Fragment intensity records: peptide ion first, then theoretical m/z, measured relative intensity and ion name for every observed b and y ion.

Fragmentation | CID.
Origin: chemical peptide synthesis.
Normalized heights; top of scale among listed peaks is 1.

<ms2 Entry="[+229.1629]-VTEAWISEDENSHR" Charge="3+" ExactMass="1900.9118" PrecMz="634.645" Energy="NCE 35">
<peakList>
  <p Mz="1260.6310" RelativeIntensity="0.04" ion="b9"/>
  <p Mz="1145.6040" RelativeIntensity="0.01" ion="b8"/>
  <p Mz="1086.4811" RelativeIntensity="0.12" ion="y9"/>
  <p Mz="1016.5614" RelativeIntensity="0.05" ion="b7"/>
  <p Mz="973.3970" RelativeIntensity="0.86" ion="y8"/>
  <p Mz="929.5294" RelativeIntensity="0.26" ion="b6"/>
  <p Mz="886.3649" RelativeIntensity="0.27" ion="y7"/>
  <p Mz="864.4073" RelativeIntensity="0.33" ion="b13++"/>
  <p Mz="816.4453" RelativeIntensity="1.00" ion="b5"/>
  <p Mz="787.3475" RelativeIntensity="0.12" ion="y13++"/>
  <p Mz="757.3223" RelativeIntensity="0.37" ion="y6"/>
  <p Mz="672.3024" RelativeIntensity="0.06" ion="y11++"/>
  <p Mz="642.2954" RelativeIntensity="0.14" ion="y5"/>
  <p Mz="559.3289" RelativeIntensity="0.47" ion="b3"/>
  <p Mz="543.7441" RelativeIntensity="0.11" ion="y9++"/>
  <p Mz="513.2528" RelativeIntensity="0.21" ion="y4"/>
  <p Mz="487.2021" RelativeIntensity="0.33" ion="y8++"/>
  <p Mz="443.6861" RelativeIntensity="0.02" ion="y7++"/>
  <p Mz="430.2863" RelativeIntensity="0.19" ion="b2"/>
  <p Mz="399.2099" RelativeIntensity="0.09" ion="y3"/>
  <p Mz="379.1648" RelativeIntensity="0.09" ion="y6++"/>
  <p Mz="329.2386" RelativeIntensity="0.07" ion="b1"/>
  <p Mz="321.6513" RelativeIntensity="0.02" ion="y5++"/>
  <p Mz="312.1779" RelativeIntensity="0.09" ion="y2"/>
  <p Mz="257.1300" RelativeIntensity="0.01" ion="y4++"/>
</peakList>
</ms2>

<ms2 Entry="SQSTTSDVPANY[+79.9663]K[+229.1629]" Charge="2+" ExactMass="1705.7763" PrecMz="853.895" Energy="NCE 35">
<peakList>
  <p Mz="1202.5656" RelativeIntensity="0.04" ion="y8"/>
  <p Mz="1115.5336" RelativeIntensity="0.04" ion="y7"/>
  <p Mz="1088.4855" RelativeIntensity="0.01" ion="b11"/>
  <p Mz="1000.5066" RelativeIntensity="0.07" ion="y6"/>
  <p Mz="903.4054" RelativeIntensity="0.54" ion="b9"/>
  <p Mz="901.4382" RelativeIntensity="1.00" ion="y5"/>
  <p Mz="810.3794" RelativeIntensity="0.08" ion="y12++"/>
  <p Mz="806.3527" RelativeIntensity="0.33" ion="b8"/>
  <p Mz="804.3854" RelativeIntensity="0.05" ion="y4"/>
  <p Mz="746.3501" RelativeIntensity="0.08" ion="y11++"/>
  <p Mz="733.3483" RelativeIntensity="0.04" ion="y3"/>
  <p Mz="707.2842" RelativeIntensity="0.07" ion="b7"/>
  <p Mz="702.8341" RelativeIntensity="0.01" ion="y10++"/>
  <p Mz="652.3102" RelativeIntensity="0.02" ion="y9++"/>
  <p Mz="619.3054" RelativeIntensity="0.05" ion="y2"/>
  <p Mz="592.2573" RelativeIntensity="0.04" ion="b6"/>
  <p Mz="500.7570" RelativeIntensity="0.02" ion="y6++"/>
  <p Mz="376.2757" RelativeIntensity="0.05" ion="y1"/>
</peakList>
</ms2>

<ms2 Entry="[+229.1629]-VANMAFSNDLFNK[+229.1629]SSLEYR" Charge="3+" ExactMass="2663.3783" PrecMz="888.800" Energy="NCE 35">
<peakList>
  <p Mz="1553.7620" RelativeIntensity="0.01" ion="b12"/>
  <p Mz="1485.8263" RelativeIntensity="0.03" ion="y10"/>
  <p Mz="1439.7190" RelativeIntensity="0.02" ion="b11"/>
  <p Mz="1372.7422" RelativeIntensity="0.04" ion="y9"/>
  <p Mz="1292.6506" RelativeIntensity="0.04" ion="b10"/>
  <p Mz="1245.6406" RelativeIntensity="0.26" ion="b18++"/>
  <p Mz="1225.6738" RelativeIntensity="0.07" ion="y8"/>
  <p Mz="1179.5665" RelativeIntensity="0.36" ion="b9"/>
  <p Mz="1168.5808" RelativeIntensity="0.34" ion="y18++"/>
  <p Mz="1164.1089" RelativeIntensity="0.63" ion="b17++"/>
  <p Mz="1133.0623" RelativeIntensity="0.13" ion="y17++"/>
  <p Mz="1111.6309" RelativeIntensity="0.03" ion="y7"/>
  <p Mz="1099.5876" RelativeIntensity="0.11" ion="b16++"/>
  <p Mz="1076.0408" RelativeIntensity="0.09" ion="y16++"/>
  <p Mz="1064.5397" RelativeIntensity="0.04" ion="b8"/>
  <p Mz="1043.0457" RelativeIntensity="0.07" ion="b15++"/>
  <p Mz="1010.5205" RelativeIntensity="0.14" ion="y15++"/>
  <p Mz="999.5296" RelativeIntensity="0.06" ion="b14++"/>
  <p Mz="975.0020" RelativeIntensity="0.10" ion="y14++"/>
  <p Mz="956.0135" RelativeIntensity="0.06" ion="b13++"/>
  <p Mz="950.4967" RelativeIntensity="0.04" ion="b7"/>
  <p Mz="901.4677" RelativeIntensity="0.05" ion="y13++"/>
  <p Mz="863.4647" RelativeIntensity="0.14" ion="b6"/>
  <p Mz="857.9517" RelativeIntensity="0.10" ion="y12++"/>
  <p Mz="800.9302" RelativeIntensity="0.05" ion="y11++"/>
  <p Mz="754.3730" RelativeIntensity="0.09" ion="y6"/>
  <p Mz="743.4168" RelativeIntensity="1.00" ion="y10++"/>
  <p Mz="716.3962" RelativeIntensity="0.21" ion="b5"/>
  <p Mz="686.8748" RelativeIntensity="0.08" ion="y9++"/>
  <p Mz="667.3409" RelativeIntensity="0.05" ion="y5"/>
  <p Mz="645.3591" RelativeIntensity="0.14" ion="b4"/>
  <p Mz="613.3406" RelativeIntensity="0.02" ion="y8++"/>
  <p Mz="580.3090" RelativeIntensity="0.02" ion="y4"/>
  <p Mz="556.3191" RelativeIntensity="0.03" ion="y7++"/>
  <p Mz="514.3187" RelativeIntensity="0.11" ion="b3"/>
  <p Mz="467.2249" RelativeIntensity="0.02" ion="y3"/>
  <p Mz="400.2757" RelativeIntensity="0.05" ion="b2"/>
  <p Mz="338.1823" RelativeIntensity="0.23" ion="y2"/>
  <p Mz="329.2386" RelativeIntensity="0.07" ion="b1"/>
</peakList>
</ms2>

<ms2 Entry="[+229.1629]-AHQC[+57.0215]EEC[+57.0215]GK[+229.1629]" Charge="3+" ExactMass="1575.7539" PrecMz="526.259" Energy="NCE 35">
<peakList>
  <p Mz="1011.4437" RelativeIntensity="0.04" ion="y6"/>
  <p Mz="984.4407" RelativeIntensity="0.06" ion="b6"/>
  <p Mz="855.3981" RelativeIntensity="0.06" ion="b5"/>
  <p Mz="851.4130" RelativeIntensity="0.10" ion="y5"/>
  <p Mz="726.3555" RelativeIntensity="0.07" ion="b4"/>
  <p Mz="722.3704" RelativeIntensity="0.34" ion="y4"/>
  <p Mz="638.7842" RelativeIntensity="0.07" ion="y8++"/>
  <p Mz="601.2500" RelativeIntensity="0.09" ion="b8++"/>
  <p Mz="593.3278" RelativeIntensity="0.79" ion="y3"/>
  <p Mz="572.7393" RelativeIntensity="0.44" ion="b7++"/>
  <p Mz="570.2548" RelativeIntensity="0.11" ion="y7++"/>
  <p Mz="566.3248" RelativeIntensity="0.26" ion="b3"/>
  <p Mz="506.2255" RelativeIntensity="0.27" ion="y6++"/>
  <p Mz="492.7240" RelativeIntensity="1.00" ion="b6++"/>
  <p Mz="438.2662" RelativeIntensity="0.50" ion="b2"/>
  <p Mz="433.2972" RelativeIntensity="0.71" ion="y2"/>
  <p Mz="428.2027" RelativeIntensity="0.52" ion="b5++"/>
  <p Mz="426.2101" RelativeIntensity="0.04" ion="y5++"/>
  <p Mz="376.2757" RelativeIntensity="0.23" ion="y1"/>
  <p Mz="363.6814" RelativeIntensity="0.27" ion="b4++"/>
  <p Mz="361.6889" RelativeIntensity="0.04" ion="y4++"/>
  <p Mz="301.2073" RelativeIntensity="0.07" ion="b1"/>
  <p Mz="297.1676" RelativeIntensity="0.11" ion="y3++"/>
  <p Mz="283.6660" RelativeIntensity="0.15" ion="b3++"/>
  <p Mz="219.6367" RelativeIntensity="0.03" ion="b2++"/>
</peakList>
</ms2>

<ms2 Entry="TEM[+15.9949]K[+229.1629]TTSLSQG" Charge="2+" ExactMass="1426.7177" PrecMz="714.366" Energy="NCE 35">
<peakList>
  <p Mz="1224.6343" RelativeIntensity="0.30" ion="b9"/>
  <p Mz="1197.6346" RelativeIntensity="0.01" ion="y9"/>
  <p Mz="1137.6023" RelativeIntensity="0.71" ion="b8"/>
  <p Mz="1050.5992" RelativeIntensity="0.04" ion="y8"/>
  <p Mz="1024.5182" RelativeIntensity="0.22" ion="b7"/>
  <p Mz="937.4862" RelativeIntensity="0.27" ion="b6"/>
  <p Mz="836.4385" RelativeIntensity="0.14" ion="b5"/>
  <p Mz="735.3909" RelativeIntensity="0.10" ion="b4"/>
  <p Mz="693.3414" RelativeIntensity="0.13" ion="y7"/>
  <p Mz="676.8501" RelativeIntensity="1.00" ion="b10++"/>
  <p Mz="663.8423" RelativeIntensity="0.06" ion="y10++"/>
  <p Mz="612.8208" RelativeIntensity="0.17" ion="b9++"/>
  <p Mz="599.3210" RelativeIntensity="0.18" ion="y9++"/>
  <p Mz="592.2937" RelativeIntensity="0.08" ion="y6"/>
  <p Mz="569.3048" RelativeIntensity="0.22" ion="b8++"/>
  <p Mz="525.8033" RelativeIntensity="0.02" ion="y8++"/>
  <p Mz="512.7628" RelativeIntensity="0.02" ion="b7++"/>
  <p Mz="491.2460" RelativeIntensity="0.09" ion="y5"/>
  <p Mz="469.2467" RelativeIntensity="0.02" ion="b6++"/>
  <p Mz="404.2140" RelativeIntensity="0.07" ion="y4"/>
  <p Mz="378.1329" RelativeIntensity="0.02" ion="b3"/>
  <p Mz="291.1299" RelativeIntensity="0.23" ion="y3"/>
  <p Mz="204.0979" RelativeIntensity="0.02" ion="y2"/>
</peakList>
</ms2>

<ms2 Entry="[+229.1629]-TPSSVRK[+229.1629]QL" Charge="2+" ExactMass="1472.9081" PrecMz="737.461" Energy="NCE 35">
<peakList>
  <p Mz="1143.7047" RelativeIntensity="1.00" ion="y8"/>
  <p Mz="1046.6520" RelativeIntensity="0.04" ion="y7"/>
  <p Mz="959.6199" RelativeIntensity="0.05" ion="y6"/>
  <p Mz="872.5879" RelativeIntensity="0.02" ion="y5"/>
  <p Mz="857.5042" RelativeIntensity="0.10" ion="b6"/>
  <p Mz="773.5195" RelativeIntensity="0.06" ion="y4"/>
  <p Mz="701.4031" RelativeIntensity="0.09" ion="b5"/>
  <p Mz="671.9140" RelativeIntensity="0.65" ion="b8++"/>
  <p Mz="617.4184" RelativeIntensity="0.14" ion="y3"/>
  <p Mz="607.8847" RelativeIntensity="0.07" ion="b7++"/>
  <p Mz="602.3347" RelativeIntensity="0.05" ion="b4"/>
  <p Mz="572.3560" RelativeIntensity="0.64" ion="y8++"/>
  <p Mz="515.3027" RelativeIntensity="0.06" ion="b3"/>
  <p Mz="436.7976" RelativeIntensity="0.01" ion="y5++"/>
  <p Mz="429.2558" RelativeIntensity="0.02" ion="b6++"/>
  <p Mz="331.2179" RelativeIntensity="0.47" ion="b1"/>
</peakList>
</ms2>

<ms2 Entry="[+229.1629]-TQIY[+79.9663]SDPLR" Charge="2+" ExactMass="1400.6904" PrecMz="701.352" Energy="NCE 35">
<peakList>
  <p Mz="1227.5859" RelativeIntensity="0.04" ion="b8"/>
  <p Mz="1017.4492" RelativeIntensity="1.00" ion="b6"/>
  <p Mz="943.4285" RelativeIntensity="0.02" ion="y7"/>
  <p Mz="902.4222" RelativeIntensity="0.01" ion="b5"/>
  <p Mz="830.3444" RelativeIntensity="0.01" ion="y6"/>
  <p Mz="572.3605" RelativeIntensity="0.02" ion="b3"/>
  <p Mz="459.2765" RelativeIntensity="0.02" ion="b2"/>
  <p Mz="385.2558" RelativeIntensity="0.64" ion="y3"/>
  <p Mz="331.2179" RelativeIntensity="0.02" ion="b1"/>
</peakList>
</ms2>

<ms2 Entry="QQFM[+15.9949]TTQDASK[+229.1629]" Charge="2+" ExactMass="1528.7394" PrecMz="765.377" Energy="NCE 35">
<peakList>
  <p Mz="1273.6295" RelativeIntensity="0.31" ion="y9"/>
  <p Mz="1154.4783" RelativeIntensity="0.05" ion="b10"/>
  <p Mz="1126.5612" RelativeIntensity="0.16" ion="y8"/>
  <p Mz="1067.4463" RelativeIntensity="0.02" ion="b9"/>
  <p Mz="996.4091" RelativeIntensity="0.10" ion="b8"/>
  <p Mz="979.5258" RelativeIntensity="0.81" ion="y7"/>
  <p Mz="881.3822" RelativeIntensity="0.09" ion="b7"/>
  <p Mz="878.4781" RelativeIntensity="0.56" ion="y6"/>
  <p Mz="777.4304" RelativeIntensity="0.64" ion="y5"/>
  <p Mz="753.3236" RelativeIntensity="0.04" ion="b6"/>
  <p Mz="701.3477" RelativeIntensity="0.60" ion="y10++"/>
  <p Mz="652.2759" RelativeIntensity="0.07" ion="b5"/>
  <p Mz="649.3718" RelativeIntensity="0.85" ion="y4"/>
  <p Mz="637.3184" RelativeIntensity="0.44" ion="y9++"/>
  <p Mz="563.7842" RelativeIntensity="0.26" ion="y8++"/>
  <p Mz="551.2283" RelativeIntensity="0.05" ion="b4"/>
  <p Mz="534.3448" RelativeIntensity="1.00" ion="y3"/>
  <p Mz="463.3078" RelativeIntensity="0.73" ion="y2"/>
  <p Mz="439.7427" RelativeIntensity="0.02" ion="y6++"/>
  <p Mz="404.1928" RelativeIntensity="0.02" ion="b3"/>
  <p Mz="376.2757" RelativeIntensity="0.47" ion="y1"/>
  <p Mz="257.1244" RelativeIntensity="0.04" ion="b2"/>
</peakList>
</ms2>

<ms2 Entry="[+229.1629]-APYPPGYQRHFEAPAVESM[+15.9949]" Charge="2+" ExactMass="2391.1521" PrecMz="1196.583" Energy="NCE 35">
<peakList>
  <p Mz="1840.9332" RelativeIntensity="0.02" ion="b14"/>
  <p Mz="1831.8431" RelativeIntensity="0.20" ion="y16"/>
  <p Mz="1743.8805" RelativeIntensity="0.34" ion="b13"/>
  <p Mz="1734.7904" RelativeIntensity="0.05" ion="y15"/>
  <p Mz="1672.8434" RelativeIntensity="0.24" ion="b12"/>
  <p Mz="1637.7377" RelativeIntensity="0.04" ion="y14"/>
  <p Mz="1580.7162" RelativeIntensity="0.03" ion="y13"/>
  <p Mz="1543.8008" RelativeIntensity="0.07" ion="b11"/>
  <p Mz="1417.6528" RelativeIntensity="0.02" ion="y12"/>
  <p Mz="1396.7323" RelativeIntensity="0.08" ion="b10"/>
  <p Mz="1289.5942" RelativeIntensity="0.03" ion="y11"/>
  <p Mz="1259.6735" RelativeIntensity="0.07" ion="b9"/>
  <p Mz="1133.4932" RelativeIntensity="0.06" ion="y10"/>
  <p Mz="1114.0603" RelativeIntensity="0.28" ion="b18++"/>
  <p Mz="1103.5723" RelativeIntensity="0.05" ion="b8"/>
  <p Mz="1070.5443" RelativeIntensity="1.00" ion="b17++"/>
  <p Mz="1046.4833" RelativeIntensity="0.33" ion="y18++"/>
  <p Mz="1006.0230" RelativeIntensity="0.66" ion="b16++"/>
  <p Mz="997.9569" RelativeIntensity="0.04" ion="y17++"/>
  <p Mz="996.4343" RelativeIntensity="0.03" ion="y9"/>
  <p Mz="975.5137" RelativeIntensity="0.05" ion="b7"/>
  <p Mz="956.4888" RelativeIntensity="0.43" ion="b15++"/>
  <p Mz="920.9703" RelativeIntensity="0.09" ion="b14++"/>
  <p Mz="916.4252" RelativeIntensity="0.49" ion="y16++"/>
  <p Mz="872.4438" RelativeIntensity="0.31" ion="b13++"/>
  <p Mz="867.8989" RelativeIntensity="0.02" ion="y15++"/>
  <p Mz="849.3658" RelativeIntensity="0.02" ion="y8"/>
  <p Mz="836.9253" RelativeIntensity="0.28" ion="b12++"/>
  <p Mz="812.4504" RelativeIntensity="0.02" ion="b6"/>
  <p Mz="790.8618" RelativeIntensity="0.06" ion="y13++"/>
  <p Mz="772.4040" RelativeIntensity="0.05" ion="b11++"/>
  <p Mz="720.3232" RelativeIntensity="0.08" ion="y7"/>
  <p Mz="698.8698" RelativeIntensity="0.02" ion="b10++"/>
  <p Mz="658.3762" RelativeIntensity="0.02" ion="b4"/>
  <p Mz="649.2861" RelativeIntensity="0.16" ion="y6"/>
  <p Mz="630.3403" RelativeIntensity="0.02" ion="b9++"/>
  <p Mz="561.3234" RelativeIntensity="0.36" ion="b3"/>
  <p Mz="398.2601" RelativeIntensity="0.02" ion="b2"/>
</peakList>
</ms2>

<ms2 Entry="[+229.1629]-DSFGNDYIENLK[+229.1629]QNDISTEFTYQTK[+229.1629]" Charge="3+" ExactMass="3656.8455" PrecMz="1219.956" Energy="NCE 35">
<peakList>
  <p Mz="1803.8962" RelativeIntensity="0.04" ion="y13"/>
  <p Mz="1675.8376" RelativeIntensity="0.09" ion="y12"/>
  <p Mz="1657.3351" RelativeIntensity="0.54" ion="y24++"/>
  <p Mz="1641.7958" RelativeIntensity="0.03" ion="b24++"/>
  <p Mz="1591.2720" RelativeIntensity="0.09" ion="b23++"/>
  <p Mz="1561.7947" RelativeIntensity="0.06" ion="y11"/>
  <p Mz="1540.2849" RelativeIntensity="0.09" ion="y22++"/>
  <p Mz="1527.2427" RelativeIntensity="0.02" ion="b22++"/>
  <p Mz="1511.7742" RelativeIntensity="0.05" ion="y21++"/>
  <p Mz="1497.7059" RelativeIntensity="0.08" ion="b11"/>
  <p Mz="1454.7527" RelativeIntensity="0.03" ion="y20++"/>
  <p Mz="1446.7678" RelativeIntensity="0.48" ion="y10"/>
  <p Mz="1445.7109" RelativeIntensity="0.09" ion="b21++"/>
  <p Mz="1397.2391" RelativeIntensity="0.47" ion="y19++"/>
  <p Mz="1395.1871" RelativeIntensity="0.09" ion="b20++"/>
  <p Mz="1384.6218" RelativeIntensity="0.07" ion="b10"/>
  <p Mz="1333.6837" RelativeIntensity="0.24" ion="y9"/>
  <p Mz="1321.6530" RelativeIntensity="0.15" ion="b19++"/>
  <p Mz="1315.7075" RelativeIntensity="0.08" ion="y18++"/>
  <p Mz="1270.5789" RelativeIntensity="0.15" ion="b9"/>
  <p Mz="1259.1655" RelativeIntensity="0.12" ion="y17++"/>
  <p Mz="1257.1316" RelativeIntensity="0.03" ion="b18++"/>
  <p Mz="1246.6517" RelativeIntensity="0.08" ion="y8"/>
  <p Mz="1206.6078" RelativeIntensity="0.02" ion="b17++"/>
  <p Mz="1194.6442" RelativeIntensity="0.21" ion="y16++"/>
  <p Mz="1163.0918" RelativeIntensity="0.25" ion="b16++"/>
  <p Mz="1145.6040" RelativeIntensity="0.09" ion="y7"/>
  <p Mz="1141.5364" RelativeIntensity="0.11" ion="b8"/>
  <p Mz="1137.6227" RelativeIntensity="0.10" ion="y15++"/>
  <p Mz="1106.5498" RelativeIntensity="1.00" ion="b15++"/>
  <p Mz="1081.0807" RelativeIntensity="0.17" ion="y14++"/>
  <p Mz="1049.0363" RelativeIntensity="0.13" ion="b14++"/>
  <p Mz="1028.4523" RelativeIntensity="0.12" ion="b7"/>
  <p Mz="1016.5614" RelativeIntensity="0.21" ion="y6"/>
  <p Mz="992.0148" RelativeIntensity="0.19" ion="b13++"/>
  <p Mz="927.9855" RelativeIntensity="0.19" ion="b12++"/>
  <p Mz="869.4930" RelativeIntensity="0.13" ion="y5"/>
  <p Mz="865.3889" RelativeIntensity="0.42" ion="b6"/>
  <p Mz="768.4453" RelativeIntensity="0.14" ion="y4"/>
  <p Mz="750.3620" RelativeIntensity="0.05" ion="b5"/>
  <p Mz="636.3190" RelativeIntensity="0.02" ion="b4"/>
  <p Mz="605.3820" RelativeIntensity="0.09" ion="y3"/>
  <p Mz="579.2976" RelativeIntensity="0.03" ion="b3"/>
  <p Mz="477.3234" RelativeIntensity="0.06" ion="y2"/>
  <p Mz="432.2292" RelativeIntensity="0.03" ion="b2"/>
  <p Mz="376.2757" RelativeIntensity="0.05" ion="y1"/>
  <p Mz="345.1971" RelativeIntensity="0.06" ion="b1"/>
</peakList>
</ms2>

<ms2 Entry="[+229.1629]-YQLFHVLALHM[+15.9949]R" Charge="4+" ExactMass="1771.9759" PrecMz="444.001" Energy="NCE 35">
<peakList>
  <p Mz="781.4446" RelativeIntensity="0.03" ion="b4"/>
  <p Mz="756.4185" RelativeIntensity="0.01" ion="y6"/>
  <p Mz="657.8922" RelativeIntensity="0.02" ion="b9++"/>
  <p Mz="643.3344" RelativeIntensity="0.01" ion="y5"/>
  <p Mz="634.3762" RelativeIntensity="0.07" ion="b3"/>
  <p Mz="601.3502" RelativeIntensity="0.12" ion="b8++"/>
  <p Mz="570.3108" RelativeIntensity="0.03" ion="y9++"/>
  <p Mz="565.8316" RelativeIntensity="0.04" ion="b7++"/>
  <p Mz="521.2921" RelativeIntensity="0.04" ion="b2"/>
  <p Mz="509.2896" RelativeIntensity="0.03" ion="b6++"/>
  <p Mz="496.7766" RelativeIntensity="0.09" ion="y8++"/>
  <p Mz="484.6169" RelativeIntensity="0.02" ion="b10+++"/>
  <p Mz="459.2133" RelativeIntensity="0.05" ion="y3"/>
  <p Mz="428.2471" RelativeIntensity="1.00" ion="y7++"/>
  <p Mz="380.5429" RelativeIntensity="0.02" ion="y9+++"/>
  <p Mz="378.7129" RelativeIntensity="0.01" ion="y6++"/>
  <p Mz="331.5201" RelativeIntensity="0.08" ion="y8+++"/>
  <p Mz="322.1544" RelativeIntensity="0.03" ion="y2"/>
  <p Mz="230.1103" RelativeIntensity="0.03" ion="y3++"/>
</peakList>
</ms2>

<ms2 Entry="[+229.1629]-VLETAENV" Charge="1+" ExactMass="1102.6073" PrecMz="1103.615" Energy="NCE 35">
<peakList>
  <p Mz="986.5356" RelativeIntensity="0.82" ion="b7"/>
  <p Mz="872.4927" RelativeIntensity="1.00" ion="b6"/>
  <p Mz="775.3832" RelativeIntensity="0.03" ion="y7"/>
  <p Mz="743.4501" RelativeIntensity="0.50" ion="b5"/>
  <p Mz="672.4130" RelativeIntensity="0.37" ion="b4"/>
  <p Mz="571.3653" RelativeIntensity="0.45" ion="b3"/>
  <p Mz="442.3227" RelativeIntensity="0.16" ion="b2"/>
  <p Mz="329.2386" RelativeIntensity="0.06" ion="b1"/>
</peakList>
</ms2>

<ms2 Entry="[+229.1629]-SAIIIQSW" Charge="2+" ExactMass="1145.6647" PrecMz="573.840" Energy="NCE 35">
<peakList>
  <p Mz="942.5822" RelativeIntensity="0.42" ion="b7"/>
  <p Mz="855.5501" RelativeIntensity="1.00" ion="b6"/>
  <p Mz="830.4771" RelativeIntensity="0.02" ion="y7"/>
  <p Mz="759.4399" RelativeIntensity="0.04" ion="y6"/>
  <p Mz="727.4915" RelativeIntensity="0.64" ion="b5"/>
  <p Mz="646.3559" RelativeIntensity="0.08" ion="y5"/>
  <p Mz="614.4075" RelativeIntensity="0.41" ion="b4"/>
  <p Mz="533.2719" RelativeIntensity="0.25" ion="y4"/>
  <p Mz="501.3234" RelativeIntensity="0.21" ion="b3"/>
  <p Mz="420.1878" RelativeIntensity="0.31" ion="y3"/>
  <p Mz="388.2393" RelativeIntensity="0.06" ion="b2"/>
  <p Mz="317.2022" RelativeIntensity="0.01" ion="b1"/>
  <p Mz="292.1292" RelativeIntensity="0.65" ion="y2"/>
  <p Mz="205.0972" RelativeIntensity="0.19" ion="y1"/>
</peakList>
</ms2>